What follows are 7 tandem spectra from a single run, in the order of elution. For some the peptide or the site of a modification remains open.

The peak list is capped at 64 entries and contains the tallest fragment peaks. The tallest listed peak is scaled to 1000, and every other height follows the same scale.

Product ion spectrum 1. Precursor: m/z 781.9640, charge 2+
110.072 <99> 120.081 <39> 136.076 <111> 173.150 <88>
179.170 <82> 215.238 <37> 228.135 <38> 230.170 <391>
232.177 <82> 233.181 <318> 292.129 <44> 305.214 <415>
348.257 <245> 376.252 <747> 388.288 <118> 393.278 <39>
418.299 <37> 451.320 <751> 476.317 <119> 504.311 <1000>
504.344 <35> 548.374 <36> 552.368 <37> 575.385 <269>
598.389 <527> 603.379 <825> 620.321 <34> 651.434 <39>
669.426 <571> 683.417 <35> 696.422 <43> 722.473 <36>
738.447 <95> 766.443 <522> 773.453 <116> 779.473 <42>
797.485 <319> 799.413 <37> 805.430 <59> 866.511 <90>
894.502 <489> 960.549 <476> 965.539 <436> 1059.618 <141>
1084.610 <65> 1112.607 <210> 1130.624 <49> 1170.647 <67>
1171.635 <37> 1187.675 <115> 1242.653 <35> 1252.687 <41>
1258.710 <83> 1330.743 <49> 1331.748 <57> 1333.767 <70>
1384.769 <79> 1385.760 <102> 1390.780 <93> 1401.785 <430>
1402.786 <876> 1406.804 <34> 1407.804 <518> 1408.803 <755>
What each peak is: 120.081 [immonium F] | 136.076 [immonium Y] | 228.135 [QV internal] | 292.129 [YQ internal] | 305.214 [tag ion] | 348.257 [a1] | 376.252 [b1] | 451.320 [y1] | 476.317 [a2] | 504.311 [b2] | 575.385 [a3] | 598.389 [y2] | 603.379 [b3] | 669.426 [y3] | 738.447 [a4] | 766.443 [b4] | 773.453 [precursor-NH3(2+)] | 779.473 [y4-H2O] | 797.485 [y4] | 866.511 [a5] | 894.502 [b5] | 960.549 [y5] | 965.539 [b6] | 1059.618 [y6] | 1084.610 [a7] | 1112.607 [b7] | 1170.647 [y7-NH3] | 1187.675 [y7]
Top hit: [TMTpro]-AQVYQAFK[TMTpro]
Probability: 0.99

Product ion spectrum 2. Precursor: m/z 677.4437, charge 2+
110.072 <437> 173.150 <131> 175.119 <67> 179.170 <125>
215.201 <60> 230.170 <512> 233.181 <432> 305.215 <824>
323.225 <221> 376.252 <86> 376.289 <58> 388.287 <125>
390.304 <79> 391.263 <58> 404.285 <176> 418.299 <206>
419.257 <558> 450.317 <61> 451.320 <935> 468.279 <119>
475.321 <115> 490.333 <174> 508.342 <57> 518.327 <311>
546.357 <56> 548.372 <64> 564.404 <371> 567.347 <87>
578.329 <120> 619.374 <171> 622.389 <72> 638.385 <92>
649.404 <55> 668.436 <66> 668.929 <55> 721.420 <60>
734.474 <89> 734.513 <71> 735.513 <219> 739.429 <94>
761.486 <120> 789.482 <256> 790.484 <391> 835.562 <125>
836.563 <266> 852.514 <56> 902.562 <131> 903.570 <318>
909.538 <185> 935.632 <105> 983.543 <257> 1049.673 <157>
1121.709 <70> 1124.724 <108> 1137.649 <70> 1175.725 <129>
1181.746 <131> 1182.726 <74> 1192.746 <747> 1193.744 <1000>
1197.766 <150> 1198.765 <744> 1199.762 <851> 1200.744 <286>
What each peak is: 305.215 [tag ion] | 391.263 [a1] | 419.257 [b1] | 451.320 [y1] | 490.333 [a2] | 518.327 [b2] | 564.404 [y2] | 619.374 [b3] | 668.436 [precursor-NH3(2+)] | 734.513 [y4] | 735.513 [y4+i] | 761.486 [a5] | 789.482 [b5] | 790.484 [b5+i] | 835.562 [y5] | 836.563 [y5+i] | 902.562 [b6] | 903.570 [b6+i]
Top hit: [TMTpro]-NVTGLLK[TMTpro] with an M+1 precursor
Probability: 0.95

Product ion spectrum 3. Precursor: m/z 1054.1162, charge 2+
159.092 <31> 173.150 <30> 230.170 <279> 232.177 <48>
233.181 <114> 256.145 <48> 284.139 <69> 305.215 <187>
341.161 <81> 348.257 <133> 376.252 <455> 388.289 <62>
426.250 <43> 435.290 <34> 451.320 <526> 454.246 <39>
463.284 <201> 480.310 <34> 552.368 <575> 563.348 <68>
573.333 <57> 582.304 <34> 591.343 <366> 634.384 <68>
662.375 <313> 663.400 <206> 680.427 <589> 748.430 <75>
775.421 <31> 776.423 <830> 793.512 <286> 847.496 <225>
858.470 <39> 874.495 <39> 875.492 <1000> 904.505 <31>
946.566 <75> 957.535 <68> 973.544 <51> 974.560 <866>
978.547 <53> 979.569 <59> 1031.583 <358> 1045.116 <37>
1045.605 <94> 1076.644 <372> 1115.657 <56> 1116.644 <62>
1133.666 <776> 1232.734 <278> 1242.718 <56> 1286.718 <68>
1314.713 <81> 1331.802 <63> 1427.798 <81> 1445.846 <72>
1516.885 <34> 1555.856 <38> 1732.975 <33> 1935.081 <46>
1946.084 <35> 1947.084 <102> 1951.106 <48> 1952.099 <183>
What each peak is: 159.092 [immonium W] | 256.145 [PW-CO internal] | 284.139 [PW internal] | 305.215 [tag ion] | 341.161 [GPW internal] | 348.257 [a1] | 376.252 [b1] | 435.290 [a2] | 451.320 [y1] | 454.246 [GPWI internal] | 463.284 [b2] | 552.368 [y2] | 563.348 [a3] | 573.333 [b3-H2O] | 591.343 [b3] | 634.384 [a4] | 662.375 [b4] | 663.400 [y3-NH3] | 680.427 [y3] | 748.430 [a5] | 776.423 [b5] | 793.512 [y4] | 847.496 [a6] | 858.470 [b6-NH3] | 875.492 [b6] | 946.566 [a7] | 957.535 [b7-NH3] | 974.560 [b7] | 1031.583 [b8] | 1045.116 [precursor-H2O(2+)] | 1045.605 [precursor-NH3(2+)] | 1076.644 [y6] | 1115.657 [y7-H2O] | 1116.644 [y7-NH3] | 1133.666 [y7] | 1232.734 [y8] | 1286.718 [a10] | 1314.713 [b10] | 1331.802 [y9] | 1427.798 [b11] | 1445.846 [y10] | 1516.885 [y11] | 1555.856 [b12]
Top hit: [TMTpro]-ASQANVVGPWIQTK[TMTpro]
Probability: 0.99

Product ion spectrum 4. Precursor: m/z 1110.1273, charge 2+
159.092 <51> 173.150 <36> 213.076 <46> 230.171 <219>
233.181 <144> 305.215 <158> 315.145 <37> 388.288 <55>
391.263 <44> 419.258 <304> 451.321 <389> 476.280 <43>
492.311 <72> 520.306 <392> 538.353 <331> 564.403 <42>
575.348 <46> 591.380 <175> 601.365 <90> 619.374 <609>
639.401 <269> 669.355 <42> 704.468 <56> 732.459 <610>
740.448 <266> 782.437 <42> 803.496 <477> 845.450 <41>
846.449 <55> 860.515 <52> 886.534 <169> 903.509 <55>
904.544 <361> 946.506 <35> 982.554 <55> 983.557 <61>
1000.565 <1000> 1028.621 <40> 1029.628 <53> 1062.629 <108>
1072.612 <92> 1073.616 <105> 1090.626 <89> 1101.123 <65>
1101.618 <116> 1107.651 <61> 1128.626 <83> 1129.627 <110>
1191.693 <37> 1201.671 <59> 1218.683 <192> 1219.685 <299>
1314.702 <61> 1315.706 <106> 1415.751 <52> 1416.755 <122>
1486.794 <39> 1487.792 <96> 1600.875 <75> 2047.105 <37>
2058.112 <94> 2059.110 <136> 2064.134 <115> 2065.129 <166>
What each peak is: 159.092 [immonium W] | 305.215 [tag ion] | 315.145 [WQ internal] | 391.263 [a1] | 419.258 [b1] | 451.321 [y1] | 492.311 [a2] | 520.306 [b2] | 538.353 [y2] | 591.380 [a3] | 601.365 [b3-H2O] | 619.374 [b3] | 639.401 [y3] | 704.468 [a4] | 732.459 [b4] | 740.448 [y4] | 803.496 [b5] | 886.534 [b6-H2O] | 903.509 [y5] | 904.544 [b6] | 982.554 [y6-H2O] | 983.557 [y6-H2O+i] | 1000.565 [y6] | 1062.629 [a7] | 1072.612 [b7-H2O] | 1073.616 [b7-H2O+i] | 1090.626 [b7] | 1128.626 [y7] | 1129.627 [y7+i] | 1218.683 [b8] | 1219.685 [b8+i] | 1314.702 [y8] | 1315.706 [y8+i] | 1415.751 [y9] | 1416.755 [y9+i] | 1486.794 [y10] | 1487.792 [y10+i]
Top hit: [TMTpro]-NTVLATWQPYTTSK[TMTpro] with an M+1 precursor
Probability: 0.99

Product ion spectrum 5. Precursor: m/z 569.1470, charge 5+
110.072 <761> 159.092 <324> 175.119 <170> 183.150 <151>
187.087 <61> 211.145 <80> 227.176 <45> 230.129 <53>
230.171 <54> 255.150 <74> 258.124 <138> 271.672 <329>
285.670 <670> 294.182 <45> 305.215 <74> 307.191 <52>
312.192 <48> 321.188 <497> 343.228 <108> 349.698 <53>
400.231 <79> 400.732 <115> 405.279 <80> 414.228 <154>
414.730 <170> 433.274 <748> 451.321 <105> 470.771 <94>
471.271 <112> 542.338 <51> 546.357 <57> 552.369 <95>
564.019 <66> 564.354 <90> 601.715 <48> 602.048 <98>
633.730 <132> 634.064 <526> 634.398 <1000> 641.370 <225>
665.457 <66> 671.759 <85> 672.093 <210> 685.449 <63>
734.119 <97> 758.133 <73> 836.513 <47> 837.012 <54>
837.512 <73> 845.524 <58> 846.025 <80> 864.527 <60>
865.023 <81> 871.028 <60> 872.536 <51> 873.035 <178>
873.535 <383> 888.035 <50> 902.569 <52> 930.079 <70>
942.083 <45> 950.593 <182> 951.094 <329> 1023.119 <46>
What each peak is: 110.072 [immonium H] | 159.092 [immonium W] | 175.119 [y1] | 285.670 [b2(2+)] | 294.182 [PLT-H2O internal] | 305.215 [tag ion] | 312.192 [PLT internal] | 321.188 [b3(2+)] | 343.228 [y5(2+)] | 405.279 [a1] | 414.228 [b4(2+)] | 414.730 [b4(2+)+i] | 433.274 [b1] | 470.771 [b5(2+)] | 471.271 [b5(2+)+i] | 542.338 [a2] | 633.730 [y13(3+)] | 634.064 [y13(3+)+i] | 634.398 [y13(3+)+2i] | 641.370 [b3] | 685.449 [y5] | 836.513 [y11-NH3(2+)] | 837.012 [y11-NH3(2+)+i] | 837.512 [y11-NH3(2+)+2i]
Top hit: [TMTpro]-QHAWLPLTIEIK[TMTpro]DRLQLR with an M+3 precursor
Probability: 0.65

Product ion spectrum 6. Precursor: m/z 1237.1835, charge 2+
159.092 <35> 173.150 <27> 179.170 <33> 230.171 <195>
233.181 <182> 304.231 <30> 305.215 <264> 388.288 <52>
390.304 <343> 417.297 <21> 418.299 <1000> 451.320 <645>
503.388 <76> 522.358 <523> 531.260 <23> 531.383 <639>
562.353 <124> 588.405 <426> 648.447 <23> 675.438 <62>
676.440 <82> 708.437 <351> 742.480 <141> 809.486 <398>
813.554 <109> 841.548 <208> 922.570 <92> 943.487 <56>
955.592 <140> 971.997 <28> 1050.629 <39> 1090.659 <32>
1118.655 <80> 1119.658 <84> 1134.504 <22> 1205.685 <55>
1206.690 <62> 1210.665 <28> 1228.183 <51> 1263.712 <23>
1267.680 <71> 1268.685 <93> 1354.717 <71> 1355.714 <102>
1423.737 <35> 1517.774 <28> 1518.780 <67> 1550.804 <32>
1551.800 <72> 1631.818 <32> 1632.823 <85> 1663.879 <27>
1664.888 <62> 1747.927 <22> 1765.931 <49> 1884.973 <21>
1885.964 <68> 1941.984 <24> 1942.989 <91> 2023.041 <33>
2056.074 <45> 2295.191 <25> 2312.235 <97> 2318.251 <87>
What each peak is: 159.092 [immonium W] | 305.215 [tag ion] | 390.304 [a1] | 418.299 [b1] | 451.320 [y1] | 503.388 [a2] | 522.358 [y2] | 531.260 [PGVNY internal] | 531.383 [b2] | 588.405 [b3] | 708.437 [y3] | 742.480 [b5] | 809.486 [y4] | 813.554 [a6] | 841.548 [b6] | 922.570 [y5] | 955.592 [b7] | 1050.629 [y6] | 1090.659 [a8] | 1118.655 [b8] | 1119.658 [b8+i] | 1205.685 [b9] | 1206.690 [b9+i] | 1210.665 [y7] | 1267.680 [y8] | 1268.685 [y8+i] | 1354.717 [y9] | 1355.714 [y9+i] | 1517.774 [y10] | 1518.780 [y10+i] | 1550.804 [b12] | 1551.800 [b12+i] | 1631.818 [y11] | 1632.823 [y11+i] | 1663.879 [b13] | 1664.888 [b13+i] | 1884.973 [y14] | 1885.964 [y14+i] | 1941.984 [y15] | 1942.989 [y15+i]
Top hit: [TMTpro]-LLGPGVNYSGC[Carbamidomethyl]QITWAK[TMTpro] with an M+1 precursor
Probability: 0.99

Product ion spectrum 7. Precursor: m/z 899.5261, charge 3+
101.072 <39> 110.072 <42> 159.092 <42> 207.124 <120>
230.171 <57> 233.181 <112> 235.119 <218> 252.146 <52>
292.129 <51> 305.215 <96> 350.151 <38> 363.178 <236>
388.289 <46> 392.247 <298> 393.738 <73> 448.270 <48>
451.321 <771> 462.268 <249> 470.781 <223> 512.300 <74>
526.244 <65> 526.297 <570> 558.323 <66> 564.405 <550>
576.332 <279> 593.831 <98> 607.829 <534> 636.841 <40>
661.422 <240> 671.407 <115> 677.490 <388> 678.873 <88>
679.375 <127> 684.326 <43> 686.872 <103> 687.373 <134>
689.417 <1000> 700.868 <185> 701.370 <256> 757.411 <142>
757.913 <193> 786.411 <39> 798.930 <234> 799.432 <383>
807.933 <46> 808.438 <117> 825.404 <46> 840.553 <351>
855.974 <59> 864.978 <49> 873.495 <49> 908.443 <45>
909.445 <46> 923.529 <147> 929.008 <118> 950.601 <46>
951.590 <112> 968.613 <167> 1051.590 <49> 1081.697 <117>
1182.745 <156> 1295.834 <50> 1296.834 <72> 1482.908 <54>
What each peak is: 101.072 [immonium Q] | 110.072 [immonium H] | 159.092 [immonium W] | 207.124 [PH-CO internal] | 235.119 [PH internal] | 292.129 [QY internal] | 305.215 [tag ion] | 350.151 [YW internal] | 363.178 [PHQ internal] | 392.247 [b1] | 451.321 [y1] | 462.268 [b6(2+)] | 526.244 [PHQY internal] | 526.297 [b7(2+)] | 558.323 [b3-H2O] | 564.405 [y2] | 576.332 [b3] | 607.829 [b8(2+)] | 661.422 [a4] | 671.407 [b4-H2O] | 677.490 [y3] | 689.417 [b4] | 700.868 [b9(2+)] | 701.370 [b9(2+)+i] | 757.411 [b10(2+)] | 757.913 [b10(2+)+i] | 798.930 [b11-H2O(2+)] | 799.432 [b11-H2O(2+)+i] | 807.933 [b11(2+)] | 808.438 [b11(2+)+i] | 825.404 [PHQYWL internal] | 840.553 [y4] | 923.529 [b6] | 951.590 [y5-NH3] | 968.613 [y5] | 1051.590 [b7] | 1081.697 [y6] | 1182.745 [y7] | 1295.834 [y8] | 1296.834 [y8+i]
Top hit: [TMTpro]-SPSIPHQYWLTLQYLLK[TMTpro] with an M+1 precursor
Probability: 0.99

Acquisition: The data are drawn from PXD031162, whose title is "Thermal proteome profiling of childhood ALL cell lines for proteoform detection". The biological source of the sample is Homo sapiens. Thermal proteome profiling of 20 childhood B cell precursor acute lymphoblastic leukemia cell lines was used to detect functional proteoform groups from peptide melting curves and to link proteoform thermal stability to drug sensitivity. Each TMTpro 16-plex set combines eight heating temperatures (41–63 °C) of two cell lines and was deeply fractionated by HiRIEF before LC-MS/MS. The peptides result from digestion with trypsin. Instrument: Q Exactive HF; fragmentation: HCD.